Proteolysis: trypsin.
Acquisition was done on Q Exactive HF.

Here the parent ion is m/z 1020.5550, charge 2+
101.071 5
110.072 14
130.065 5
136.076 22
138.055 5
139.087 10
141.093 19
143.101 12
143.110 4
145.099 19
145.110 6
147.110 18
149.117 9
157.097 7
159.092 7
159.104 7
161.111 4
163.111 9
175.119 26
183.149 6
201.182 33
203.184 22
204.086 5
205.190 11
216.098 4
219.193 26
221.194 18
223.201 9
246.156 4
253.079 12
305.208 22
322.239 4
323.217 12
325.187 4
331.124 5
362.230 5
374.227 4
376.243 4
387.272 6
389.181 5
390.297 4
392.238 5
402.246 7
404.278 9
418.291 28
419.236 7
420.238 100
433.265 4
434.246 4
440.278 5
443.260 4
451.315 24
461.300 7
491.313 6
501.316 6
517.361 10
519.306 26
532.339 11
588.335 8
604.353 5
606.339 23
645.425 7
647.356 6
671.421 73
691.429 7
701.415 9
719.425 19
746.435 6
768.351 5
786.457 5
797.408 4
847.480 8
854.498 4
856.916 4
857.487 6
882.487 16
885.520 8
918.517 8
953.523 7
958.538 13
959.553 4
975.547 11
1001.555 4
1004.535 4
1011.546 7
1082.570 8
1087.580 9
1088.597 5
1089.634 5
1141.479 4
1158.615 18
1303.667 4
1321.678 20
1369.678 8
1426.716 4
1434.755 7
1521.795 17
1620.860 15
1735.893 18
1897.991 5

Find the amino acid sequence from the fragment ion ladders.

A neutral mass of 2039.095 Da follows from the precursor at m/z 1020.5550 with charge 2+.

y series, reading in from the C-terminus, initial value water plus a proton (19.018):
y1 175.119: +156.101 = R
y2 246.156: +71.037 = A
y ion 402.246: +156.090 = a gap that may be R, or G + V (this step gives no order)
y ion 501.316: +99.070 = V
y ion 671.421: +170.105 = a gap that may be A + V, or G + L/I (this step gives no order)
y ion 786.457: +115.036 = D
y ion 857.487: +71.030 = A
y ion 958.538: +101.051 = T
y ion 1087.580: +129.042 = E
y ion 1158.615: +71.035 = A
y ion 1321.678: +163.063 = Y
y ion 1434.755: +113.077 = L/I
y ion 1521.795: +87.040 = S
y ion 1620.860: +99.065 = V
Delta (MH+ - last y): 419.24 = D with the terminal +304.21

b series read N-terminus first; origin at a proton (1.007):
b1 420.238: +419.231 = D with the terminal +304.21
b2 519.306: +99.068 = V
b3 606.339: +87.033 = S
b4 719.425: +113.086 = L/I
b5 882.487: +163.062 = Y
b6 953.523: +71.036 = A
b7 1082.570: +129.047 = E
b ion 1369.678: +287.108 = a gap that may be T + W (this step gives no order)
b ion 1426.716: +57.038 = G

Joining the ladders at b 1426.716 and y 501.316: 113.08 = L/I

The steps fix (itraq8)-DVSLYAETADGLV<156.090>AR, where a mass stands for residues that they leave open. L stands for leucine or isoleucine, which have the same mass.

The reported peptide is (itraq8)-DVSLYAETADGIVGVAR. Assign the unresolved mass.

156.090 Da is GV, whose residues add up to 156.090.
The whole peptide comes to 2039.084 Da, against 2039.095 measured.

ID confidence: 99%
Peaks accounted for:
- b1, 420.238
- y7, 671.421
- b2, 519.306
- y1, 175.119
- b3, 606.339
- imm(Y), 136.076
- y13, 1321.678
- b4, 719.425
- y12, 1158.615
- y15, 1521.795
- b5, 882.487
- y16, 1620.860
- y10, 958.538
- b4-H2O, 701.415
- y11, 1087.580
- b3-H2O, 588.335
- b7, 1082.570
- b10, 1369.678
- b6, 953.523
- y4, 402.246
- y14, 1434.755
- prec-H2O²⁺, 1011.546
- a4, 691.429
- int. VG, 157.097
- a2, 491.313
- y9, 857.487
- y5, 501.316
- y8, 786.457
- a5, 854.498
- y13-H2O, 1303.667
- y2, 246.156
- b11, 1426.716